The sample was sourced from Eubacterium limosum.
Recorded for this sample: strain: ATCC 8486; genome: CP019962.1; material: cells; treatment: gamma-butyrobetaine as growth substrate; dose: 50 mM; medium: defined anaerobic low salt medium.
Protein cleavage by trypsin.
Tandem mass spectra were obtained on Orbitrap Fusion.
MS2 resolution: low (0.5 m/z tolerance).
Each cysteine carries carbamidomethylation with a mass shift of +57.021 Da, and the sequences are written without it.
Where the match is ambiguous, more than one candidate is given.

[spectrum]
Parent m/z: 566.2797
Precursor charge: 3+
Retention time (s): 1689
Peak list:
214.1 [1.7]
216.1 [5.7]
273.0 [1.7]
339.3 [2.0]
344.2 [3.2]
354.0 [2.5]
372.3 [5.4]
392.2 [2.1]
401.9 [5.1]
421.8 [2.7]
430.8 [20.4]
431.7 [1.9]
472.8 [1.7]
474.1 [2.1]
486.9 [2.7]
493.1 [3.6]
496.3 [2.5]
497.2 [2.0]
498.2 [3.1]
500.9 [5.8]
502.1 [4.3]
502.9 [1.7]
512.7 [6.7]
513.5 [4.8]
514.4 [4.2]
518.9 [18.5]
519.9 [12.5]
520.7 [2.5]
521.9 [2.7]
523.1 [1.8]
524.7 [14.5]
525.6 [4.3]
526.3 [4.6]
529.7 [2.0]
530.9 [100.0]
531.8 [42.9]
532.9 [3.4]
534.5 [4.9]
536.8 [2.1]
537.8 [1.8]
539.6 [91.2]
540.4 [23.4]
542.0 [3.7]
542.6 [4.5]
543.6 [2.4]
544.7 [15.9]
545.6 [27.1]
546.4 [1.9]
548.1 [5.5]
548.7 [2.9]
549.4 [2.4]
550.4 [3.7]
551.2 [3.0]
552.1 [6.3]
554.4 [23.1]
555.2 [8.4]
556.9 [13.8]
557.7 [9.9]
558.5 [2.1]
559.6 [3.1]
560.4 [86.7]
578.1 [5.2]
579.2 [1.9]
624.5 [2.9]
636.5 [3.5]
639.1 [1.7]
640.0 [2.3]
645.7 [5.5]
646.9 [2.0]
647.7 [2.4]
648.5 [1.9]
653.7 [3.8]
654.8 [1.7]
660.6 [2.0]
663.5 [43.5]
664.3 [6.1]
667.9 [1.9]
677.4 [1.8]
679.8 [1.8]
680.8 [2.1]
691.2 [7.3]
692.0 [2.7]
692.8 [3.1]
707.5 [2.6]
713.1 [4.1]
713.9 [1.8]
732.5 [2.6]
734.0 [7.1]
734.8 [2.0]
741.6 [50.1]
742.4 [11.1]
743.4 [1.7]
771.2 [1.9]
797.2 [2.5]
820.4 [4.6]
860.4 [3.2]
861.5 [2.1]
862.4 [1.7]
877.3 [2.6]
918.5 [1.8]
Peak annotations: y3 +GCR 392.2 | y11++ 663.5 | y13++ +GV 741.6 | b2 +NT 216.1 | b4 +GV 372.3 | b8 820.4
Interpretation: NTGVPVHN(+0.98)SIVWGCR - probable, 90%
Chemical formula: C73H113N23O22S
Theoretical neutral mass: 1695.8151 Da
Backbone bonds with an ion: 4 of 14
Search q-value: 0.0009
Precursor neutral mass: 1695.817 Da
Residues whose order the peaks leave open: N1-T2, G3-V4, P5-N8, S9-W12, G13-R15